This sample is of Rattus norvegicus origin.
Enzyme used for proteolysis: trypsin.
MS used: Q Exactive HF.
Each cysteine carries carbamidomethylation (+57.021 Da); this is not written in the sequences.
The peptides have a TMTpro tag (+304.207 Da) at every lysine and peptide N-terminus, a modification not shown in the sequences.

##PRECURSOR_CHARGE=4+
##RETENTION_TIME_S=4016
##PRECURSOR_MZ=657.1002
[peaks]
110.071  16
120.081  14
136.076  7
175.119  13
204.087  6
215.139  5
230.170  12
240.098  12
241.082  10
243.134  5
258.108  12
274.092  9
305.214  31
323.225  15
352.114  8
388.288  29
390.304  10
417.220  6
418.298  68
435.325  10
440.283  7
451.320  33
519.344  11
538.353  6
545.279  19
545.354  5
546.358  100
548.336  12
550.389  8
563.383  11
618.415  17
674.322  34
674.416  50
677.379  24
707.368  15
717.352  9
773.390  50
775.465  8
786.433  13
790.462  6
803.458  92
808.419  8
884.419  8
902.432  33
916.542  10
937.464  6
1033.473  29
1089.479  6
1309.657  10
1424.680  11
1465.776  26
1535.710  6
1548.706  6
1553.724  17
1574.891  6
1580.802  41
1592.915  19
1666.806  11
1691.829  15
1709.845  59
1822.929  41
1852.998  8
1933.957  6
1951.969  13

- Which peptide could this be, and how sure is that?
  {"LQQELEDKMEVEQQNR": "99%"}

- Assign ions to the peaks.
  175.119 [y1]; 215.139 [internal EL-CO]; 240.098 [internal QE-H2O]; 243.134 [internal EL]; 258.108 [internal QE]; 305.214 [cleaved tag]; 390.304 [a1]; 417.220 [y3]; 418.298 [b1]; 545.279 [y4]; 546.358 [b2]; 548.336 [internal DK]; 674.322 [y5]; 674.416 [b3]; 677.379 [internal EDK]; 773.390 [y6]; 775.465 [a4]; 786.433 [b4-NH3]; 790.462 [internal LEDK]; 803.458 [b4]; 808.419 [internal EDKM]; 884.419 [y7-H2O]; 902.432 [y7]; 916.542 [b5]; 1033.473 [y8]; 1465.776 [y9]; 1574.891 [b8-H2O]; 1580.802 [y10]; 1592.915 [b8]; 1691.829 [y11-H2O]; 1709.845 [y11]; 1822.929 [y12]; 1852.998 [b10]; 1933.957 [y13-H2O]; 1951.969 [y13]